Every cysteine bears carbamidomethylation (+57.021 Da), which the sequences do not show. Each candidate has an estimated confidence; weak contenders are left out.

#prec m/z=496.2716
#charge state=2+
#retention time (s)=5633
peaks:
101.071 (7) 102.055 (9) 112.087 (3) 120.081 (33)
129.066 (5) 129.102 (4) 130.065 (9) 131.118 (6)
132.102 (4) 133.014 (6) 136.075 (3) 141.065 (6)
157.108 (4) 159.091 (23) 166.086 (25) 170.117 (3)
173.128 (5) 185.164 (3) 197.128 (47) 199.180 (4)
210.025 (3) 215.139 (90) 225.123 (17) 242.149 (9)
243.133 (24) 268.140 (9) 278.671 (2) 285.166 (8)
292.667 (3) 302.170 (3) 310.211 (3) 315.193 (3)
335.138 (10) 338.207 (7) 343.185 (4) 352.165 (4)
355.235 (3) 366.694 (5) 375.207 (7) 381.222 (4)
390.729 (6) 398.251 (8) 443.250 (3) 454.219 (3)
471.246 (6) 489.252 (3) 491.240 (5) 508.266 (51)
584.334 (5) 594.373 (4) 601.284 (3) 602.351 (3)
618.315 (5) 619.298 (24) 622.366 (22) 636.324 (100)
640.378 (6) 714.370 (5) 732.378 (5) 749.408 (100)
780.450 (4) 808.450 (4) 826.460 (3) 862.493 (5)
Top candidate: ELLQRWF
How sure: very high, 99%
Modifications: none
Molecular formula: C48H70N12O11
Theoretical neutral mass: 990.5287 Da
Precursor mass error: -0.1 ppm
Intensity explained: 77%
Cleavages seen: 6 of 6
Peak identities: imm(Q) = 101.071 | a1 = 102.055 | imm(R-NH3) = 112.087 | imm(F) = 120.081 | imm(W) = 159.091 | y1 = 166.086 | a2 = 215.139 | b2-H2O = 225.123 | internal LQ = 242.149 | b2 = 243.133 | internal QR = 285.166 | internal RW-CO = 315.193 | b3-H2O = 338.207 | internal RW = 343.185 | y2 = 352.165 | internal LLQ = 355.235 | y5-NH3^2+ = 366.694 | y5^2+ = 375.207 | internal LQR = 398.251 | internal QRW = 471.246 | y3-NH3 = 491.240 | y3 = 508.266 | y4-H2O = 618.315 | y4-NH3 = 619.298 | b5-H2O = 622.366 | y4 = 636.324 | b5 = 640.378 | y5-NH3 = 732.378 | y5 = 749.408 | b6-H2O = 808.450 | b6 = 826.460 | y6 = 862.493

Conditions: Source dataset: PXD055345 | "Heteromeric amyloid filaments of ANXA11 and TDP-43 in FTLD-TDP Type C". Taxon: Homo sapiens. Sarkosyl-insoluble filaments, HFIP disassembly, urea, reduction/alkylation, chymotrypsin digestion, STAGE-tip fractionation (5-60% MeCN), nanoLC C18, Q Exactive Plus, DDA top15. Sample details: material: prefrontal cortex, sarkosyl-insoluble filament extract; clinical group: FTLD-TDP type C; extract: sarkosyl-insoluble, chymotrypsin digest; fraction: 1. The enzyme used for digestion was chymotrypsin. The mass spectrometer used was Q Exactive Plus, with HCD as the fragmentation method.